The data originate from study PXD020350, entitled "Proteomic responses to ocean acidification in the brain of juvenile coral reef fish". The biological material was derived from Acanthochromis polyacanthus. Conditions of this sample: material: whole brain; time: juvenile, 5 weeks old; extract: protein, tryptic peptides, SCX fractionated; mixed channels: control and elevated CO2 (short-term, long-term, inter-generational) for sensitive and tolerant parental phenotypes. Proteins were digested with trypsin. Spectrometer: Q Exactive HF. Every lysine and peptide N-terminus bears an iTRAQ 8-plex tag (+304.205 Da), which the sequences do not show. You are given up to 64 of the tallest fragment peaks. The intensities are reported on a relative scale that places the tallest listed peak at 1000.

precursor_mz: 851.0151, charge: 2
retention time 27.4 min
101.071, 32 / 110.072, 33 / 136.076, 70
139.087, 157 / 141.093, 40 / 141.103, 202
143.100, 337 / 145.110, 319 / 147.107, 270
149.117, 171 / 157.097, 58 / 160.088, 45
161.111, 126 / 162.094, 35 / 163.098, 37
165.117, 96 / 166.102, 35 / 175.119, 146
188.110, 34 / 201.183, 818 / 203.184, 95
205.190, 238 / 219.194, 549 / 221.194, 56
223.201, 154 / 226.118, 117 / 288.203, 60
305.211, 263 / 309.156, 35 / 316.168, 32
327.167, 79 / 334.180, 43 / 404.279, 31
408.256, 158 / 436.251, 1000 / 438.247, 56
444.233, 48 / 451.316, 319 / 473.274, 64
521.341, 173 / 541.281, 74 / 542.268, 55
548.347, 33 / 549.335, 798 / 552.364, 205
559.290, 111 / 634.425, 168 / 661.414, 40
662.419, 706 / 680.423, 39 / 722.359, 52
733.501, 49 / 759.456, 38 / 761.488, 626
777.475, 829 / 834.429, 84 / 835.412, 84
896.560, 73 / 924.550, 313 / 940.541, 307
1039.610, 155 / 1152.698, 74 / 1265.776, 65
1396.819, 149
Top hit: MLIVYPQTK, confident
Molecular formula: C65[13C]14H133N17[15N]2O19S; Theoretical neutral mass: 1700.0156 Da; Precursor mass error: +0.0 ppm; Share of listed intensity explained: 57%; Bonds covered: 8 of 8; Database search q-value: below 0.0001; Measured neutral mass: 1700.016 Da
Fragment annotation: imm(Q) at 101.071, imm(Y) at 136.076, internal-PQ at 226.118, intact tag at 305.211, internal-PQT-H2O at 309.156, internal-PQT at 327.167, a1 at 408.256, b1 at 436.251, y1 at 451.316, internal-IVYP at 473.274, a2 at 521.341, b2 at 549.335, y2 at 552.364, a3 at 634.425, b3 at 662.419, y3 at 680.423, b4 at 761.488, y4 at 777.475, a5 at 896.560, b5 at 924.550, y5 at 940.541, y6 at 1039.610, y7 at 1152.698, y8 at 1265.776